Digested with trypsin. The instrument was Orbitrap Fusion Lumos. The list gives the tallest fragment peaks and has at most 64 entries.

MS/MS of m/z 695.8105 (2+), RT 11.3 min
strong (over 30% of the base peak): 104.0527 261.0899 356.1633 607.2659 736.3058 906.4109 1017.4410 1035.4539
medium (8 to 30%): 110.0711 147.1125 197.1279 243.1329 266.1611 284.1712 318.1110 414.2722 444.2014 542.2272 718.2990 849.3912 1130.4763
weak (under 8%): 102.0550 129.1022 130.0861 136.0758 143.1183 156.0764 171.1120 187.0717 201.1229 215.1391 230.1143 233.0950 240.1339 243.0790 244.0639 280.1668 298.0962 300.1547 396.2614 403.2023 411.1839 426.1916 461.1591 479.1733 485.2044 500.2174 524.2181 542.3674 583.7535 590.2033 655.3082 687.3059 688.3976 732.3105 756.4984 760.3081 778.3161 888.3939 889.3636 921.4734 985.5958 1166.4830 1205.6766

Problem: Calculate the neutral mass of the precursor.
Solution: From (m/z − 1.00728) × 2 we get 1389.606 Da.

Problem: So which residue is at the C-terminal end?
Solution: K, that is, lysine.

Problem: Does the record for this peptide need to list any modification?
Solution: Yes (cyclisation to pyroglutamate on the N-terminus and carbamidomethylation on C9).

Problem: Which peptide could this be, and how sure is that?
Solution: (-17.03)-QLMEGLEYC(+57.02)HK
Conf.: secure

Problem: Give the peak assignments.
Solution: 102.0550 Imm-E; 104.0527 Imm-M; 110.0711 Imm-H; 129.1022 y1-H2O; 130.0861 y1-NH3; 136.0758 Imm-Y; 143.1183 GL-CO internal; 147.1125 y1; 171.1120 GL internal; 187.0717 EG internal; 197.1279 a2; 215.1391 LE-CO internal; 233.0950 ME-CO internal; 243.0790 ME-H2O internal; 243.1329 LE internal; 261.0899 ME internal; 266.1611 y2-H2O; 284.1712 y2; 298.0962 C(+57.02)H internal; 300.1547 EGL internal; 318.1110 MEG internal; 356.1633 b3; 426.1916 y3-H2O; 444.2014 y3; 461.1591 YC(+57.02)H internal; 485.2044 b4; 524.2181 b5-H2O; 542.2272 b5; 583.7535 y9(2+); 590.2033 EYC(+57.02)H internal; 607.2659 y4; 655.3082 b6; 718.2990 y5-H2O; 736.3058 y5; 849.3912 y6; 888.3939 y7-H2O; 906.4109 y7; 1017.4410 y8-H2O; 1035.4539 y8